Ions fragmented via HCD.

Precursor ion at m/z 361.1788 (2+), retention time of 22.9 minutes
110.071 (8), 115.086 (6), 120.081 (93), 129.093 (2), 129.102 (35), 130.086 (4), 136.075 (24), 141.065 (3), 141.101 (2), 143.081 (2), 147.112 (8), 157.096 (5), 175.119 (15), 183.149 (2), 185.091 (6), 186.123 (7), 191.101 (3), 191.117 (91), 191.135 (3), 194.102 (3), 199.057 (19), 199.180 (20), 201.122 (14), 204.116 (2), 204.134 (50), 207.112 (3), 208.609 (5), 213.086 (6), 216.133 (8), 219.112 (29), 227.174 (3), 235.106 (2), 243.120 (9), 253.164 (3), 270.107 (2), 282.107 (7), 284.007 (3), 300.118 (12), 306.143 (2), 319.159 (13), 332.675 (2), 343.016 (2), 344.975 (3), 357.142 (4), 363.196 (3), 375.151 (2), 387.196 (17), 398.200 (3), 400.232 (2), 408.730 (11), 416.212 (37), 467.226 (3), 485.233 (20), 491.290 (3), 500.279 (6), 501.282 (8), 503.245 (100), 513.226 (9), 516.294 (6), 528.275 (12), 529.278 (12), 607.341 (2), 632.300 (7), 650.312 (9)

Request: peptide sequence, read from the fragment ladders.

For precursor m/z 361.1788 and charge 2+: neutral mass 720.343 Da.

Series: y; read from: C-terminus; start: water plus a proton (19.018):
y1 147.112: +128.094 = K
y2 204.134: +57.022 = G
y3 319.159: +115.025 = D
y4 416.212: +97.053 = P
y5 503.245: +87.033 = S
y6 650.312: +147.067 = F
What is left from the last y ion to MH+: 71.04 = A

Reading from the N-terminal end, the b series starts at a proton (1.007):
b2 219.112: +218.105 = possibly A + F (order not shown)
b3 306.143: +87.031 = S

So the match is AFSPDGK, and its mass works out to 720.344 Da.

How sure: 0.99
Ion assignments:
m/z 503.25: y5+
m/z 120.08: Imm-F
m/z 191.12: a2+
m/z 204.13: y2+
m/z 416.21: y4+
m/z 129.10: y1-H2O+
m/z 219.11: b2+
m/z 485.23: y5-H2O+
m/z 319.16: y3+
m/z 300.12: internal-SPD
m/z 243.12: y5-H2O++
m/z 650.31: y6+
m/z 147.11: y1+
m/z 282.11: internal-SPD-H2O
m/z 632.30: y6-H2O+
m/z 186.12: y2-H2O+
m/z 213.09: internal-PD
m/z 185.09: internal-SP
m/z 208.61: y4++
m/z 157.10: internal-SP-CO
m/z 130.09: y1-NH3+
m/z 398.20: y4-H2O+
m/z 207.11: internal-FS-CO
m/z 235.11: internal-FS
m/z 306.14: b3+
m/z 270.11: internal-PDG